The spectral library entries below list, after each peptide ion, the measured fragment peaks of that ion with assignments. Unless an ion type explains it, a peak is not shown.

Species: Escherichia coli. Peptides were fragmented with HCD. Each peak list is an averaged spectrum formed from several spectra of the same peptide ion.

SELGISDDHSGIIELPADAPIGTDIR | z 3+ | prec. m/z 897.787
- [189.087, 10] a2
- [201.123, 3] internal-IS
- [217.081, 22] b2
- [288.202, 37] y2
- [312.154, 2] b3-H2O
- [330.165, 5] b3
- [369.176, 4] b4-H2O
- [386.220, 5] y7²⁺
- [484.242, 4] internal-PIGTD
- [561.299, 8] y5
- [563.298, 20] y11²⁺
- [674.384, 4] y6
- [727.337, 4] b14²⁺
- [771.434, 56] y7
- [842.472, 35] y8
- [957.499, 22] y9
- [1028.533, 14] y10
- [1041.446, 4] b10
- [1098.463, 8] b11
- [1107.575, 3] y11-H2O
- [1108.568, 5] y11-NH3
- [1125.586, 100] y11
- [1183.559, 5] a12
- [1211.553, 23] b12
- [1324.636, 10] b13
- [1367.712, 5] y13
- [1453.680, 30] b14
- [1566.766, 18] b15
Certainty: high